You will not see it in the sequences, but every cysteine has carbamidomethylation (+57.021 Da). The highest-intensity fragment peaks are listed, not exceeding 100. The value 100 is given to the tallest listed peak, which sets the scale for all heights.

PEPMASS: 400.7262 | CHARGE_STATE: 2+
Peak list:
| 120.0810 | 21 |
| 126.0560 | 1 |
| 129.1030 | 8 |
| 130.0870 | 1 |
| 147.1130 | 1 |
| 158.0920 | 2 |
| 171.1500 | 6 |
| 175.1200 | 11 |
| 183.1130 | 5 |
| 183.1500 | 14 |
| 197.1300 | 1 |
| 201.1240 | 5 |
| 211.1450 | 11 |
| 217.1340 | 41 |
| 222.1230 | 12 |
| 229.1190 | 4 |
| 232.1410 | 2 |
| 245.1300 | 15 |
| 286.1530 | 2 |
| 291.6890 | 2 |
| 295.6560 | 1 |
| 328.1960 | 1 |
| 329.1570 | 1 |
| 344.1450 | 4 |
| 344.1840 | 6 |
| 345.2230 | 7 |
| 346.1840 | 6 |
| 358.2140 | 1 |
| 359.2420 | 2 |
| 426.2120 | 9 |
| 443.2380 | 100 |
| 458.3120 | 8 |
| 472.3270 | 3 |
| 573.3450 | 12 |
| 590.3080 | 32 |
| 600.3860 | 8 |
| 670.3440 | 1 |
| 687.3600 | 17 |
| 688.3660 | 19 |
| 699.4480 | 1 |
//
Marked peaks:
m/z 120.0810: immonium F
m/z 158.0920: y1-NH3+
m/z 175.1200: y1+
m/z 183.1500: a2+
m/z 211.1450: b2+
m/z 217.1340: int PF-CO
m/z 222.1230: y4++
m/z 245.1300: int PF
m/z 295.6560: y5++
m/z 329.1570: y3-NH3+
m/z 344.1840: y6++
m/z 346.1840: y3+
m/z 358.2140: b3+
m/z 426.2120: y4-NH3+
m/z 443.2380: y4+
m/z 590.3080: y5+
m/z 687.3600: y6+
Sequence: LPFPGNR, 99%
Formula: C37H57N11O9
Share of listed intensity explained: 74%
Cleavages seen: 5 of 6
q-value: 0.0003

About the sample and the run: Source organism: Arabidopsis thaliana. Experimental condition: strain: Col-0; genotype: wild type; material: seedlings (cotyledons); treatment: none (no lincomycin); time: 6 days after sowing; extract: soluble protein fraction. Peptides were produced with trypsin as the protease. For these measurements the instrument was Q Exactive.